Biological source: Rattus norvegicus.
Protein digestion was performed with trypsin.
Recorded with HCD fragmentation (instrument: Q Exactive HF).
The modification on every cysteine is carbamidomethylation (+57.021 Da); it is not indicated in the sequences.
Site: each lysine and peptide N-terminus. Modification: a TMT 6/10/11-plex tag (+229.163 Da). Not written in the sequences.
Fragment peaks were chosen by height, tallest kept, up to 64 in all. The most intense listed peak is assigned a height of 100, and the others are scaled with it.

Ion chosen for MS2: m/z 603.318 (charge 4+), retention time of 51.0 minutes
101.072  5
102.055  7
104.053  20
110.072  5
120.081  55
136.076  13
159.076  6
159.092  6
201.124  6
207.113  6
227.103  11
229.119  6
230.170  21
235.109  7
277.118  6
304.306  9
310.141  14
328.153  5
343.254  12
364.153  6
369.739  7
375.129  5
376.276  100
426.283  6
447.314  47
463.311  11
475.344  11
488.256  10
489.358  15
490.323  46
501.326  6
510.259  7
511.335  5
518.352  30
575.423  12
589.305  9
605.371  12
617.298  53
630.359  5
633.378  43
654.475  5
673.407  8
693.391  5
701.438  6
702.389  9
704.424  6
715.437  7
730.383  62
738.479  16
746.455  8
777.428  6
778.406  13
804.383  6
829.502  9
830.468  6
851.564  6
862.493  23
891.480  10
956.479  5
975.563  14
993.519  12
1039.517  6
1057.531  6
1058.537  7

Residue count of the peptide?
17 amino acid residues.

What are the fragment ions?
102.055 (immonium E), 104.053 (immonium M), 120.081 (immonium F), 201.124 (internal IS), 207.113 (internal SF-28), 227.103 (internal PE), 229.119 (internal LD), 230.170 (cleaved tag), 235.109 (internal SF), 277.118 (internal FE), 310.141 (internal PET-18), 328.153 (internal PET), 364.153 (internal SFE), 376.276 (y1), 447.314 (y2), 488.256 (b2), 501.326 (y3-17), 518.352 (y3), 589.305 (a3), 617.298 (b3), 633.378 (y4), 702.389 (a4), 730.383 (b4), 746.455 (y5), 956.479 (b6), 1039.517 (b7-18), 1057.531 (b7), 1058.537 (b7+i)

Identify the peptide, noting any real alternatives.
{"EEEIPETISFEMLDAAK": 0.99}

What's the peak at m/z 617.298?
That's b3 at m/z 617.298, in other words the first 3 residues (EEE), charge 1+.

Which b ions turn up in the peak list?
b2, b3, b4, b6 and b7.

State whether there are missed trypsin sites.
The peptide contains none.